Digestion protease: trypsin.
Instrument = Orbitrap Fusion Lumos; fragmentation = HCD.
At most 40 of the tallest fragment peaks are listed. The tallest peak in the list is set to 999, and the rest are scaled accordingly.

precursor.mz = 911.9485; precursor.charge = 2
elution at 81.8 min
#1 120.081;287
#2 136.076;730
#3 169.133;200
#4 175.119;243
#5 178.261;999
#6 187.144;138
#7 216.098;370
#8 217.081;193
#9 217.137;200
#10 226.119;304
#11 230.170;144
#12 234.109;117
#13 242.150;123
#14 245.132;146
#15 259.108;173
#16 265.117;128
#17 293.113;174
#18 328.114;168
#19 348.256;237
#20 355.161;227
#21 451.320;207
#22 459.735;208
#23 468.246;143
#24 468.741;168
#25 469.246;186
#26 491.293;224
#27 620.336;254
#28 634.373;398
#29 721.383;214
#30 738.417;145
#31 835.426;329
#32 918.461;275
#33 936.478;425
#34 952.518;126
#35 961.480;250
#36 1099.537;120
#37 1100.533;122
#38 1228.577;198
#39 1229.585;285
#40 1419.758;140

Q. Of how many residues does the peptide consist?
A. Length: 12 residues.

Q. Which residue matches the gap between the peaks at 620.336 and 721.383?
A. Peak-to-peak difference 101.047; matches threonine (T), residue mass 101.048.

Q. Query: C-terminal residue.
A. Residue: serine (S).

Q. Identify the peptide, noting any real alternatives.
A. (tmtpro)-WETNTYEFTLQS - high

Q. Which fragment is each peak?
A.
ion	m/z
immonium F	120.081
immonium Y	136.076
y(2)-H2O	216.098
y(2)-NH3	217.081
y(2)	234.109
b(1)	491.293
b(2)	620.336
b(3)	721.383
b(4)	835.426
b(5)-H2O	918.461
b(5)	936.478
b(6)	1099.537
b(6) isotope	1100.533
b(7)	1228.577
b(7) isotope	1229.585

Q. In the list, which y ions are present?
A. y2.

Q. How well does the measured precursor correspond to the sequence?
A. Calculated m/z: 911.9446; error: +4.3 ppm.

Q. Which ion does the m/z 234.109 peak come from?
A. The ion observed at m/z 234.109 is y(2). It represents the last 2 residues (QS), charge 1+.